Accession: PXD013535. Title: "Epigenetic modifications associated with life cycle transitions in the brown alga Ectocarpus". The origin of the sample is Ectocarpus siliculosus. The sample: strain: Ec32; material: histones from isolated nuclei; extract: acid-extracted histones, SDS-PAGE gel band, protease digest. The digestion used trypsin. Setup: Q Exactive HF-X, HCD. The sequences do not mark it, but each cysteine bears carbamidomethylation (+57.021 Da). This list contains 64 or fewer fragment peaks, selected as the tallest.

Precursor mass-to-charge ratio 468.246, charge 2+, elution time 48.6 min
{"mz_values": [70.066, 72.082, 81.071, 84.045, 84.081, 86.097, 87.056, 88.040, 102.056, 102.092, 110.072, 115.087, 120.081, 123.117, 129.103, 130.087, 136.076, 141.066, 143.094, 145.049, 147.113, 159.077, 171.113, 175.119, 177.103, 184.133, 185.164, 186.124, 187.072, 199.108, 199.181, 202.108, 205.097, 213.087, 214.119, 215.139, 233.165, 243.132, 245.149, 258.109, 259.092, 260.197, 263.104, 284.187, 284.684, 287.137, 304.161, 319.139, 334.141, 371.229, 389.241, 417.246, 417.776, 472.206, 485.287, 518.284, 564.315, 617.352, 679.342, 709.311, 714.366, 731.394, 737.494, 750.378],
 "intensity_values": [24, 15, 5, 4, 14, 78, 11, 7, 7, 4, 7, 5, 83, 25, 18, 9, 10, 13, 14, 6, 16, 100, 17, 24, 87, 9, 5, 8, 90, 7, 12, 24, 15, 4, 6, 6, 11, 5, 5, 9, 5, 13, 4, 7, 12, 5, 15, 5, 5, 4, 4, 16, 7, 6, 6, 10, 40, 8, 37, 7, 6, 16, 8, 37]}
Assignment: GFNVEELK
Chance of being right: 99%
Other possibilities: none in contention
Modified residues: none; Theoretical neutral mass: 934.4760 Da; Explained intensity: 39%; Bond coverage: 6 of 7; Source protein: 60S ribosomal protein L13 (Esi_0084_0036, D7G7K6); Position in protein: 73-80; Taxon: Ectocarpus siliculosus; Order taken from the database: G1-F2
Marked peaks:
72.082: imm V
84.045: imm E-H2O
84.081: imm K-NH3
86.097: imm L/I
87.056: imm N
102.056: imm E
120.081: imm F
129.103: y1-H2O
130.087: y1-NH3
147.113: y1
177.103: a2
205.097: b2
260.197: y2
319.139: b3
371.229: y3-H2O
389.241: y3
472.206: int NVEE
518.284: y4
617.352: y5
714.366: y6-NH3
731.394: y6
Probably co-isolated: DAADFIER/2 at m/z 468.72, with y1 175.119, b2 187.072, b3 258.109, y2 304.161, y3 417.246, y4 564.315, y5 679.342, y6 750.378